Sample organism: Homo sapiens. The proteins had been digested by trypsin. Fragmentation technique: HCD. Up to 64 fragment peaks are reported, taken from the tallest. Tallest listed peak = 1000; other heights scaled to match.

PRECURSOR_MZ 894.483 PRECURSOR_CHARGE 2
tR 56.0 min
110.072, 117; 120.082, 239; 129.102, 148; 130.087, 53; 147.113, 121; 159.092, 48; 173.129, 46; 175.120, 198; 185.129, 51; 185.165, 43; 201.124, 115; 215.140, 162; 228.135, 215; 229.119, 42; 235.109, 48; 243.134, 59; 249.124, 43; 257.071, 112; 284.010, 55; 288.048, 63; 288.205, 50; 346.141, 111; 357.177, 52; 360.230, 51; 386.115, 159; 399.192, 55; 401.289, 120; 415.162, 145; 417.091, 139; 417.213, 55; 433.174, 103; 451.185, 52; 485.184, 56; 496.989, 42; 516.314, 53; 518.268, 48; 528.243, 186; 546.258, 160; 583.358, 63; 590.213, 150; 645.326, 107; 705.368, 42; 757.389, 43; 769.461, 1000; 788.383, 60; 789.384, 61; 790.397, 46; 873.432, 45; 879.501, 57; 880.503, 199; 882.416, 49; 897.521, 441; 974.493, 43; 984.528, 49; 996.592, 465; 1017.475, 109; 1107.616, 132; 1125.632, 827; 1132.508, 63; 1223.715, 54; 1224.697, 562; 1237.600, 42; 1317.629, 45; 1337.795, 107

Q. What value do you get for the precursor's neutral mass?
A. It comes to 1786.951 Da, via (m/z − 1.00728) × 2.

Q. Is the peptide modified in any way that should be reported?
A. Yes, the peptide is modified: deamidation on Q7.

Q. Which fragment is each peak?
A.
| m/z | ion |
|---|---|
| 175.120 | y1 +R |
| 288.205 | y2 +I |
| 401.289 | y3 +I |
| 516.314 | y4 +D |
| 769.461 | y7 +PGV |
| 897.521 | y8 +Q |
| 996.592 | y9 +V |
| 1125.632 | y10 +Q[Deamidated] |
| 1224.697 | y11 +V |
| 1337.795 | y12 +L |
| 451.185 | b4 |
| 879.501 | y8-H2O |
| 1107.616 | y10-H2O |
| 346.141 | b3-H2O |
| 433.174 | b4-H2O |
| 546.258 | b5-H2O |
| 645.326 | b6-H2O |
| 873.432 | b8-H2O |
| 173.129 | internal SL-CO |
| 201.124 | internal SL |
| 228.135 | internal VQ |
| 229.119 | internal VQ[Deamidated] |
| 235.109 | internal SF |
| 357.177 | internal Q[Deamidated]VQ |
| 120.082 | imm(F) |

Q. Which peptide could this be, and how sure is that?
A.
1. ESFSLVQ[Deamidated]VQPGVDIIR (confidence 99%)